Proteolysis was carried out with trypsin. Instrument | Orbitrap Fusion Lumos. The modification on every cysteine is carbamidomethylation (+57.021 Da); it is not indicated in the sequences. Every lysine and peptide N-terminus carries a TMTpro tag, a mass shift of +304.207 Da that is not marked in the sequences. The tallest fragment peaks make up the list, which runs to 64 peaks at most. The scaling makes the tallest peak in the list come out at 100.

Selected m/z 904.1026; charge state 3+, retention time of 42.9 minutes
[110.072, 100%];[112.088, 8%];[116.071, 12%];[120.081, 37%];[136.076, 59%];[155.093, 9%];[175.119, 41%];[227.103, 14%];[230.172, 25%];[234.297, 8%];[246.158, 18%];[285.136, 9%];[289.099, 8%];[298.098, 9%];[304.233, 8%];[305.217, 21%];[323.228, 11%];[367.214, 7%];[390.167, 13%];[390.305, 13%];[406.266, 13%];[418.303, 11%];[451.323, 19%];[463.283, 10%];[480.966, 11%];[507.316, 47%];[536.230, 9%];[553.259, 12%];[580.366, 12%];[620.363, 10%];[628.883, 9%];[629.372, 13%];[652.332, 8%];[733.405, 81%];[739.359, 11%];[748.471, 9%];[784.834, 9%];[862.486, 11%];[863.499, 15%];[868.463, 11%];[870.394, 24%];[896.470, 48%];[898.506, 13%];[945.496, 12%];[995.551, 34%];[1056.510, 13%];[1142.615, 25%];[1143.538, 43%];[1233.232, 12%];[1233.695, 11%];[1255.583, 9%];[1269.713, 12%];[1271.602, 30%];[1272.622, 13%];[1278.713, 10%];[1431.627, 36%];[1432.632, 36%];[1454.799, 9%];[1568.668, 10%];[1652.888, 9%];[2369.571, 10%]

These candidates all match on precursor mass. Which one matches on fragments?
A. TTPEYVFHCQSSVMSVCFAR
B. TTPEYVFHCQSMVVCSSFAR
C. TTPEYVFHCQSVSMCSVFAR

The answer is A. Matched ions (b and y): 18 for A, 14 for B and 16 for C.

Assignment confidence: 99%
Peak identities: Imm-H (110.072); b4 (733.405); Imm-Y (136.076); b5 (896.470); b2 (507.316); y10 (1143.538); y1 (175.119); Imm-F (120.081); y12 (1431.627); y12 isotope (1432.632); b6 (995.551); y11 (1271.602); b7 (1142.615); y7 (870.394); tag ion (305.217); y2 (246.158); int. PE (227.103); b1 (406.266); y9 (1056.510); int. PEY (390.167); y4 (553.259); y6 (739.359); y13 (1568.668); int. FH (285.136); y13++ (784.834); int. HC (298.098); y4-NH3 (536.230); y5 (652.332); int. CQ (289.099); Imm-R-NH3 (112.088)